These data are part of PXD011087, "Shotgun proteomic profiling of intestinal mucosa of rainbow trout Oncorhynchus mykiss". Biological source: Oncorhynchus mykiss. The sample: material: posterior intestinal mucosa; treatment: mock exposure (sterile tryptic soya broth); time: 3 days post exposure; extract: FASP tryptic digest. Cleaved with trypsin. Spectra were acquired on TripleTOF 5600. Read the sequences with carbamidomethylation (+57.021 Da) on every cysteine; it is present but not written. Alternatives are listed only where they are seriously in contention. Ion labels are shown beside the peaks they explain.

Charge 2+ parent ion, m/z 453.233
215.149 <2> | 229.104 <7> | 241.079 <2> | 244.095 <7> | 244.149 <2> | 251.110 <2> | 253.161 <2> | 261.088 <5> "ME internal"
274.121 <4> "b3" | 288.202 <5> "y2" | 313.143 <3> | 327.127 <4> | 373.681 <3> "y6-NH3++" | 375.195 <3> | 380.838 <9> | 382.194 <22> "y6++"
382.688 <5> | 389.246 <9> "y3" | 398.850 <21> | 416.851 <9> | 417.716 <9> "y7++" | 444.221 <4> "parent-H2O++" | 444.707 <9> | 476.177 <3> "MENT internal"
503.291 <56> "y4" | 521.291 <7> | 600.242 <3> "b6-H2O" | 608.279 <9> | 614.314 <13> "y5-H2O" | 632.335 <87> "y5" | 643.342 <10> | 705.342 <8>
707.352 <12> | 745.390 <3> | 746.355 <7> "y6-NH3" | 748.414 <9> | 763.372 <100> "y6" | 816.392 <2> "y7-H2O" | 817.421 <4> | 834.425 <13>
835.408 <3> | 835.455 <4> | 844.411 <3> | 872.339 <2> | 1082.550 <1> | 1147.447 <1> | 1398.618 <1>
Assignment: AAMENTLR (90%)
Mods: none; Molecular formula: C36H64N12O13S; Calculated mass: 904.4437 Da; Bonds covered: 6 of 7; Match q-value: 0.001; Measured neutral mass: 904.451 Da; Order not fixed by the main ion series: L7-R8